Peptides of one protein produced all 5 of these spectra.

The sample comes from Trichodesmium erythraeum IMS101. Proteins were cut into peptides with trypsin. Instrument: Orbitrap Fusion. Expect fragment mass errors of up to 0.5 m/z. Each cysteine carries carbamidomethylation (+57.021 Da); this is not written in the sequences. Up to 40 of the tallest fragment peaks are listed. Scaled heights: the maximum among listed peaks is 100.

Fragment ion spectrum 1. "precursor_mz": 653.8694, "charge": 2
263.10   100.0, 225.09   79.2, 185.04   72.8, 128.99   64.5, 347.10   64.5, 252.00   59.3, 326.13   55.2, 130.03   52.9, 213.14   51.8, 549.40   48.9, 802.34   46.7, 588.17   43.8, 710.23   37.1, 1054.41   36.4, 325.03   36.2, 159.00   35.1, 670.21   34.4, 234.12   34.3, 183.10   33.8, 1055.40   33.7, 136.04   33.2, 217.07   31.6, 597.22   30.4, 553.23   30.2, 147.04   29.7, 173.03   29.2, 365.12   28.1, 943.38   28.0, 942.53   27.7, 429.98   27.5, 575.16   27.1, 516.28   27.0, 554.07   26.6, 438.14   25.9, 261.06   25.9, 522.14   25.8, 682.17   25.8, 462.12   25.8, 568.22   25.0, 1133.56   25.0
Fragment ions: 147.04 [y1] | 261.06 [y2] | 942.53 [y8] | 252.00 [b2] | 365.12 [b3] | 462.12 [b4] | 575.16 [b5] | 802.34 [b7] | 128.99 [y1-H2O] | 234.12 [b2-H2O] | 347.10 [b3-H2O]
Suggested sequence: HNLPLINIMNK
Assignment confidence: 99%

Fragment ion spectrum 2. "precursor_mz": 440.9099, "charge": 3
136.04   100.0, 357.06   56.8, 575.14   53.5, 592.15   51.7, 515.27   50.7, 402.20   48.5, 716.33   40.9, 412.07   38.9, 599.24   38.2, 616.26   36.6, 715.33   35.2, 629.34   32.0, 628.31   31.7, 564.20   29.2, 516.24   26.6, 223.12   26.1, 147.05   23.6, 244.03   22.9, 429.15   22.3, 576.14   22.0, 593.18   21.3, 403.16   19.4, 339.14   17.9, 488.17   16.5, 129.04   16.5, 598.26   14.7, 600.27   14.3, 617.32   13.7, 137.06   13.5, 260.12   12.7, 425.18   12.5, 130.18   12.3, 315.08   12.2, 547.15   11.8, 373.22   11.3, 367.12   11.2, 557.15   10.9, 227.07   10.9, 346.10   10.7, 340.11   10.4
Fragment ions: 147.05 [y1] | 260.12 [y2] | 373.22 [y3] | 488.17 [y4] | 616.26 [y5] | 315.08 [b3] | 429.15 [b4] | 592.15 [b5] | 129.04 [y1-H2O] | 598.26 [y5-H2O] | 412.07 [b4-NH3] | 136.04 [imm(Y)] | 593.18 [b5 13C] | 617.32 [y5 13C]
Suggested sequence: KGENYIQDLIK
Assignment confidence: 99%

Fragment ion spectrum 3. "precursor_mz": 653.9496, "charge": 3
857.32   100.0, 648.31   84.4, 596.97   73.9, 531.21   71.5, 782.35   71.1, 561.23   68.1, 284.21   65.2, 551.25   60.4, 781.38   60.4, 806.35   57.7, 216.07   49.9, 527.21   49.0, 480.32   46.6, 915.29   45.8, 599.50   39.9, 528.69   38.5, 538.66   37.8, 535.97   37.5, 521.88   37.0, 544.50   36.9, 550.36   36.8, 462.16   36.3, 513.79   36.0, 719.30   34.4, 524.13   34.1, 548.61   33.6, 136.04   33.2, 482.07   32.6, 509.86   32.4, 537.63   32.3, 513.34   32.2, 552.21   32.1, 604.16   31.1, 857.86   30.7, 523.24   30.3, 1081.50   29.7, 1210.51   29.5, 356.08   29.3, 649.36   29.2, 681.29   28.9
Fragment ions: 462.16 [y4] | 561.23 [y5] | 648.31 [y6] | 719.30 [y7] | 806.35 [y8] | 857.32 [y15^2+] | 915.29 [y16^2+] | 524.13 [b4] | 513.34 [b8^2+] | 136.04 [imm(Y)] | 649.36 [y6 13C]
Suggested sequence: MDYNRETDESASVEASR
Assignment confidence: 99%

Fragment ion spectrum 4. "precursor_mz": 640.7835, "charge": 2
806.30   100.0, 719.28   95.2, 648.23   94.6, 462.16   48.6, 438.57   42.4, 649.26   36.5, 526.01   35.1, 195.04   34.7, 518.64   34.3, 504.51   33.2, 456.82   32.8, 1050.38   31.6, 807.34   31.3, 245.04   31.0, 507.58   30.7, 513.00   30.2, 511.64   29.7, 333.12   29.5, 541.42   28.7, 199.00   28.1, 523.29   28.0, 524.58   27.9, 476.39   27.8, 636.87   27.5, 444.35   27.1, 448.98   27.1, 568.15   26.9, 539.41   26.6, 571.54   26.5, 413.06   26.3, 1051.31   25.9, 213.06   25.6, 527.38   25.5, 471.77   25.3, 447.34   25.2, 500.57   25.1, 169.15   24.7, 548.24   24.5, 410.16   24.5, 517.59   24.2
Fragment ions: 333.12 [y3] | 462.16 [y4] | 648.23 [y6] | 719.28 [y7] | 806.30 [y8] | 1050.38 [y10] | 526.01 [y10^2+] | 245.04 [y2-NH3] | 213.06 [b2-H2O] | 649.26 [y6 13C] | 807.34 [y8 13C] | 1051.31 [y10 13C]
Suggested sequence: ETDESASVEASR
Assignment confidence: 99%

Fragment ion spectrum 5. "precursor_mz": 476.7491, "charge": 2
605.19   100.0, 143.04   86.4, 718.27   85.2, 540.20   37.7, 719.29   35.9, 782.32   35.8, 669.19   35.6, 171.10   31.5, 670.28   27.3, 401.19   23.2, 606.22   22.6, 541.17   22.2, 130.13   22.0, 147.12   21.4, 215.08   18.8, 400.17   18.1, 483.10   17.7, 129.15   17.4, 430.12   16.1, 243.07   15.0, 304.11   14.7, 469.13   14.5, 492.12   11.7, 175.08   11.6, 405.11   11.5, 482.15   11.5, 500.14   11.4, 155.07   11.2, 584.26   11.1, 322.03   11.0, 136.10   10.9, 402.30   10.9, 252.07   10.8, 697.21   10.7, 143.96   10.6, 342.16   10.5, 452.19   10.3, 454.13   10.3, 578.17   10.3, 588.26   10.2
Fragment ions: 175.08 [y1] | 322.03 [y2] | 469.13 [y3] | 540.20 [y4] | 669.19 [y5] | 782.32 [y6] | 171.10 [b2] | 304.11 [y2-H2O] | 452.19 [y3-NH3] | 143.04 [a2]
Suggested sequence: AVIEAFM[Oxidation]R
Assignment confidence: 99%

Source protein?
Valine--tRNA ligase (valS, Q10YZ0).

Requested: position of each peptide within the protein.
AVIEAFMR (158-165), HNLPLINIMNK (293-303), MDYNRETDESASVEASR (582-598), ETDESASVEASR (587-598), KGENYIQDLIK (798-808).

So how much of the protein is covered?
They cover 5% of the protein, 47 of its 911 residues.